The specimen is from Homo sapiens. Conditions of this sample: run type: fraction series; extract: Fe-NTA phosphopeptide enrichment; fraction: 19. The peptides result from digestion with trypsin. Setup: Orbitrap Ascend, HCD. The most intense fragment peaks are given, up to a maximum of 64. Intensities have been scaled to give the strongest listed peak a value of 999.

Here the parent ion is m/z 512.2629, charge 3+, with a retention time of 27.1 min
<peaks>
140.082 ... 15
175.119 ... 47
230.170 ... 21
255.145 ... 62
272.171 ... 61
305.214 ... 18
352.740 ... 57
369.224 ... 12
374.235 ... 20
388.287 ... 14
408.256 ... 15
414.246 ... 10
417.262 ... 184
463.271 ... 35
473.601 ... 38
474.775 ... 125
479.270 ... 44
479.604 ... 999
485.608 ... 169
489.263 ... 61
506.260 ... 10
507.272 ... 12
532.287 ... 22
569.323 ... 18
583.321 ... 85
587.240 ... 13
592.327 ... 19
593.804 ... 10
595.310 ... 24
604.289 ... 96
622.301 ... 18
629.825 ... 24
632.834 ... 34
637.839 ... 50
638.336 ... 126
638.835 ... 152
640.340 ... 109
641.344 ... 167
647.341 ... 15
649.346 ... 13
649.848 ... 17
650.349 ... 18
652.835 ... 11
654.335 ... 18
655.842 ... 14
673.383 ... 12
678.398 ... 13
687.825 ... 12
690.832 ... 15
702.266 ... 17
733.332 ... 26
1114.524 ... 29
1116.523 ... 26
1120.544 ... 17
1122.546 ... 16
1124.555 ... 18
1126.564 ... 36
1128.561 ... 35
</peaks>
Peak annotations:
y(1) +R 175.119
y(2) +P 272.171
y(3)^2+ +K(+304.21) 352.740
y(4)^2+ +E 417.262
y(5)^2+ +D 474.775
y(6)^2+ +D 532.287
b(2) +(+304.21)-S(+79.97)D 587.240
b(3) +D 702.266
y(2)-NH3 255.145
y(4)-H2O^2+ 408.256
b(2)-H3PO4 489.263
b(3)-H3PO4 604.289
b(4)-H3PO4 733.332
b(5)-H3PO4^2+ 583.321
prec-H3PO4^3+ 479.604
prec-H2O^3+ 506.260
intact tag 305.214
Call: (+304.21)-S(+79.97)DDEK(+304.21)PR
Confidence: 0.99
Modifications: a TMTpro tag on the N-terminus, phosphorylation on S1 and a TMTpro tag on K5 | Chemical formula: C49[13C]14H106N13[15N]4O24P | Monoisotopic mass: 1533.7685 Da | Mass error: -1.1 ppm | Share of listed intensity explained: 56% | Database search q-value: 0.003 | Source protein: Apoptotic chromatin condensation inducer in the nucleus (ACIN1, Q9UKV3) | Neutral mass: 1533.767 Da | Peptide ends: one end was not made by the enzyme